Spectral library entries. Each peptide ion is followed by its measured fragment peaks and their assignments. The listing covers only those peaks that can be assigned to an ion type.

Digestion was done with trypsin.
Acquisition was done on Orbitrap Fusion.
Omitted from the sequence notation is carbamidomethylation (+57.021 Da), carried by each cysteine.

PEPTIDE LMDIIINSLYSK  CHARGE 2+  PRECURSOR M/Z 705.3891
104.053 ... 0.133 "immonium M" | 129.102 ... 0.036 "y1-H2O" | 130.086 ... 0.033 "y1-NH3" | 136.076 ... 0.229 "immonium Y" | 147.113 ... 0.133 "y1" | 199.180 ... 0.055 "internal-II-CO" | 201.122 ... 0.299 "internal-SL" | 217.136 ... 0.825 "a2" |
227.174 ... 0.143 "internal-II" | 228.134 ... 0.045 "internal-IN" | 229.118 ... 0.068 "internal-DI" | 234.144 ... 0.156 "y2" | 245.131 ... 0.297 "b2" | 247.073 ... 0.132 "internal-MD" | 315.165 ... 0.155 "internal-INS" | 342.200 ... 0.152 "internal-DII" |
360.157 ... 1.000 "b3" | 397.208 ... 0.211 "y3" | 428.250 ... 0.048 "internal-IINS" | 445.246 ... 0.183 "a4" | 473.240 ... 0.147 "b4" | 510.288 ... 0.044 "y4" | 597.321 ... 0.153 "y5" | 694.334 ... 0.050 "y6-NH3" |
711.368 ... 0.248 "y6" | 824.447 ... 0.348 "y7" | 937.527 ... 0.376 "y8" | 1050.624 ... 0.056 "y9" | 1165.640 ... 0.264 "y10"
Probability: 0.99